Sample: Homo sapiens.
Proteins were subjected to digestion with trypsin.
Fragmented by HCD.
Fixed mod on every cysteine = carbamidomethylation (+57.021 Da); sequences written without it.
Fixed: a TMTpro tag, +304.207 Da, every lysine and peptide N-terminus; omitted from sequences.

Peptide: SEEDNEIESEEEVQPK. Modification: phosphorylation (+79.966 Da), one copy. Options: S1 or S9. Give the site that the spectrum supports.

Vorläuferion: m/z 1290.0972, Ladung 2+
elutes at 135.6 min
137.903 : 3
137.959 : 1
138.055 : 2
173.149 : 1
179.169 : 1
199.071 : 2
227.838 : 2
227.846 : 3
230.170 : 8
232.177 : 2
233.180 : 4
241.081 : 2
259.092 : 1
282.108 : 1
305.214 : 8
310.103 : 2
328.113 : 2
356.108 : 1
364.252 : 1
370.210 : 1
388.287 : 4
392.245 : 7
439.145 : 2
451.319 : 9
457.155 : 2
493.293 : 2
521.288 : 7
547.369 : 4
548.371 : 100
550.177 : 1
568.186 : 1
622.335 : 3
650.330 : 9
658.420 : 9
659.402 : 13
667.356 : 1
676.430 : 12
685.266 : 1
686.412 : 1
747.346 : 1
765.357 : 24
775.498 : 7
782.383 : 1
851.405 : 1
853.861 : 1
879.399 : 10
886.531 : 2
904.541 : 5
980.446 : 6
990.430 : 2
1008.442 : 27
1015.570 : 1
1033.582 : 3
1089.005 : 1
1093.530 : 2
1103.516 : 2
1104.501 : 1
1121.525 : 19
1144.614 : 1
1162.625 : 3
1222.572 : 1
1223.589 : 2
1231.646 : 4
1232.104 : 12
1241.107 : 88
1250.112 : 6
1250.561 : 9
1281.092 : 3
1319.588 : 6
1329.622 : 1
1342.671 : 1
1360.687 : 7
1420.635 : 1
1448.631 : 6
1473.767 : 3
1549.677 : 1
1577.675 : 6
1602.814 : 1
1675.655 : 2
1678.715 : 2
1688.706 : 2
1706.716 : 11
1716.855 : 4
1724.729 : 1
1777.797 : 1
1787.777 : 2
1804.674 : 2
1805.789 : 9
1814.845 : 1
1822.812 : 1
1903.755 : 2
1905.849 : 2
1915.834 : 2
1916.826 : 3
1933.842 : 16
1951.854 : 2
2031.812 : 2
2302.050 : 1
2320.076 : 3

A modification at S9 accounts for b4 at 765.357, b6 at 1008.442 and b7 at 1121.525, whereas one at S1 does not. The site is S9, and the peptide is written SEEDNEIES(ph)EEEVQPK.

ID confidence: 99%
Fragment annotation: 548.371 y2, 1241.107 parent-H3PO4^2+, 1008.442 b6, 765.357 b4, 1121.525 b7, 1933.842 b14-H3PO4, 659.402 y3-NH3, 676.430 y3, 1706.716 b12-H3PO4, 879.399 b5, 451.319 y1, 1250.561 b8, 1805.789 b13-H3PO4, 650.330 b3, 658.420 y3-H2O, 305.214 whole tag, 521.288 b2, 392.245 b1, 1360.687 y9-H3PO4, 775.498 y4, 1448.631 b10-H3PO4, 1577.675 b11-H3PO4, 980.446 a6, 1319.588 b9-H3PO4, 904.541 y5, 1231.646 y8-H3PO4, 1716.855 y12-H3PO4, 1033.582 y6, 1281.092 parent-H2O^2+, 1473.767 y10-H3PO4, 1162.625 y7, 622.335 a3, 2031.812 b14, 1903.755 b13, 1093.530 a7, 1103.516 b7-H2O, 241.081 internal-EE-H2O, 493.293 a2, 990.430 b6-H2O, 1675.655 b11, 886.531 y5-H2O, 364.252 a1, 1602.814 y11-H3PO4, 1329.622 y8, 1144.614 y7-H2O, 1015.570 y6-H2O, 1814.845 y12, 259.092 internal-EE, 747.346 b4-H2O, 1104.501 b7-NH3, 1222.572 a8, 851.405 a5